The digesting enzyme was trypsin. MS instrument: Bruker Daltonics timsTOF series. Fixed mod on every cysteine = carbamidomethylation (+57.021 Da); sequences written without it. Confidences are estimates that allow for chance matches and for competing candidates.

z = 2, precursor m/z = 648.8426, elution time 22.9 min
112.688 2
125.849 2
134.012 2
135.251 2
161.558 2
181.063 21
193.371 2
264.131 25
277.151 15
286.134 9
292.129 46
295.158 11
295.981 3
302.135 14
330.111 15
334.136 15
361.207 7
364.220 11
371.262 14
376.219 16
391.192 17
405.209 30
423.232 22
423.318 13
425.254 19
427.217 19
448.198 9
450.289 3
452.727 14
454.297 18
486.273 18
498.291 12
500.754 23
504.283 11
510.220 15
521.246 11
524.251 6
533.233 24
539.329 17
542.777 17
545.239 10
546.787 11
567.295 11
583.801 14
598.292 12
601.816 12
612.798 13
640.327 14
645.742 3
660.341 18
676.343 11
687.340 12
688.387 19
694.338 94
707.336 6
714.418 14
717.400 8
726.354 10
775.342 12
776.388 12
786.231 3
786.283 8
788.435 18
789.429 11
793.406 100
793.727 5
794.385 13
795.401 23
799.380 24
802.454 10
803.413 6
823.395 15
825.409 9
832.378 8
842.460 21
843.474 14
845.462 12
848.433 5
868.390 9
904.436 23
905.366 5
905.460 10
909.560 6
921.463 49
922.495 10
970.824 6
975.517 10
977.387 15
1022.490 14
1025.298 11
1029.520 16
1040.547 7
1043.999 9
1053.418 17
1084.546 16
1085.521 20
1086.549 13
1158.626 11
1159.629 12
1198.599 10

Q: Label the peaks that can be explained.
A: 361.207 y3 +VDK, 694.338 y6 +EGF, 793.406 y7 +V, 921.463 y8 +Q, 1084.546 y9 +Y, 542.777 y9++, 376.219 b3 +VLY, 504.283 b4 +Q, 789.429 b7 +VEG, 676.343 y6-H2O, 776.388 y7-NH3, 904.436 y8-NH3, 452.727 y8-NH3++, 486.273 b4-H2O, 640.327 prec-NH3++, 334.136 int(EGF), 405.209 int(LYQ)

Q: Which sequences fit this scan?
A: VLYQVEGFVDK, very strong, 99%

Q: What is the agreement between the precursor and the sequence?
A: Calculation gives m/z 648.8454, hence an error of -4.2 ppm.

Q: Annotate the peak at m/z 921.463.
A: The annotation at m/z 921.463 is y8, which stands for the last 8 residues (QVEGFVDK), charge 1+.